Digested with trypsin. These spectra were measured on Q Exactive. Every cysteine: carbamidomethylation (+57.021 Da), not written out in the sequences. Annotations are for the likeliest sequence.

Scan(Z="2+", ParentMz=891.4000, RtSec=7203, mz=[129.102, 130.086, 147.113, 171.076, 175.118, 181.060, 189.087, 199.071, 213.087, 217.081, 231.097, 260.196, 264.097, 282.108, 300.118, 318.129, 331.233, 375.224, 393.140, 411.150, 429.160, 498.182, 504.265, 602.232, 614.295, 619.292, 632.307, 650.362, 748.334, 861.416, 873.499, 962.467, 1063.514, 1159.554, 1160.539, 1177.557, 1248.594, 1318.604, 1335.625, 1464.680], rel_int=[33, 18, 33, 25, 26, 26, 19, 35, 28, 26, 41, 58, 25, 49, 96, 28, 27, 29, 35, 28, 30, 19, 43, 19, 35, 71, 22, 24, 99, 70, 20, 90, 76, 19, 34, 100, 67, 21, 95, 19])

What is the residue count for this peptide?
16 residues in total.

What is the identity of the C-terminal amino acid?
Lysine, i.e. K.

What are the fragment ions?
- 129.10: y1-H2O
- 130.09: y1-NH3
- 147.11: y1
- 189.09: a2
- 199.07: b2-H2O
- 213.09: internal TE-H2O
- 217.08: b2
- 231.10: internal TE
- 260.20: y2
- 300.12: b3-H2O
- 318.13: b3
- 375.22: y3
- 429.16: b4-H2O
- 504.27: y4
- 619.29: y5
- 748.33: y6
- 861.42: y7
- 962.47: y8
- 1063.51: y9
- 1159.55: y10-H2O
- 1160.54: y10-NH3
- 1177.56: y10
- 1248.59: y11
- 1318.60: y12-NH3
- 1335.63: y12
- 1464.68: y13

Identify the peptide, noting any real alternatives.
ESTESANTTIEDEDLK - very high

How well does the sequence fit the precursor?
Since the calculated m/z is 891.3998, the error works out to +0.2 ppm.

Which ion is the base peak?
The peak at m/z 1177.557 is the ion y10, which here means the last 10 residues (NTTIEDEDLK), charge 1+.